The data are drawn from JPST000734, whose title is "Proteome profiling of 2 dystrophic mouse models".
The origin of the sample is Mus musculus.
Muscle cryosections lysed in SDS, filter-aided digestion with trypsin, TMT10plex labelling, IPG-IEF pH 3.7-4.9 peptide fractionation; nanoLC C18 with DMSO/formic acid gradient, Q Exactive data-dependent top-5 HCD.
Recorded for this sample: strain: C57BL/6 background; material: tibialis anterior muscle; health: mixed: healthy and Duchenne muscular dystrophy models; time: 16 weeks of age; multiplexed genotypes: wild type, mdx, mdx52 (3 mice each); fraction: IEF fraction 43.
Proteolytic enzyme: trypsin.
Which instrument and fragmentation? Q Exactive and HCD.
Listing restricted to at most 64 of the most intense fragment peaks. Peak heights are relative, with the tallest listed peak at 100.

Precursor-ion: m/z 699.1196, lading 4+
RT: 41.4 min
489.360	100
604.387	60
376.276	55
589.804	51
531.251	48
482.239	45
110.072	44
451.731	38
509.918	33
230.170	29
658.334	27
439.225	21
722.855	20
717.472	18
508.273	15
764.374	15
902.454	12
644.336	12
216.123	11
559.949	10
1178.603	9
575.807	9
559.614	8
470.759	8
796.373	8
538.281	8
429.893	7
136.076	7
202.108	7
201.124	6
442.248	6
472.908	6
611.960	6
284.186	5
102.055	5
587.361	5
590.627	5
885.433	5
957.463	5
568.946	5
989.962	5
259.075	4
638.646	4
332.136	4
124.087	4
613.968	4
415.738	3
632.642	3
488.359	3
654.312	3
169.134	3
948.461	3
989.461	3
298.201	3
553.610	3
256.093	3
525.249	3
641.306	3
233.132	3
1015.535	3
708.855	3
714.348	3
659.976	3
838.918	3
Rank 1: [TMT6plex]-TREGNDLYHEM[Oxidation]IESGVIN[Deamidated]LK[TMT6plex] (99%)
PTMs: a TMT 6/10/11-plex tag on the N-terminus, oxidation on M11, deamidation on N18 and a TMT 6/10/11-plex tag on K20; Formula: C115[13C]8H199N29[15N]2O40S; Cleavages seen: 13 of 19; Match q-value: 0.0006; Protein: ATP synthase F(1) complex catalytic subunit beta, mitochondrial (Atp5f1b, P56480); Protein positions: 240-259; Protein's organism: Mus musculus; Observed mass: 2792.449 Da; Residues the ladder does not order: T1-D6, S14-G15
Annotation: 489.36 = y2, 604.39 = y3, 376.28 = y1, 589.80 = b8^2, 531.25 = b11^3, 482.24 = b10^3, 110.07 = imm(H), 451.73 = b6^2, 230.17 = whole tag, 658.33 = b9^2, 439.23 = b9^3, 722.86 = b10^2, 717.47 = y4, 508.27 = b7^2, 902.45 = b6, 1178.60 = b8, 796.37 = b11^2, 136.08 = imm(Y), 611.96 = b13^3, 102.06 = imm(E), 587.36 = y3-17, 885.43 = b6-17, 568.95 = b12^3, 989.96 = b15^2 iso1, 989.46 = b15^2, 1015.54 = b7, 714.35 = b10-17^2, 659.98 = b15^3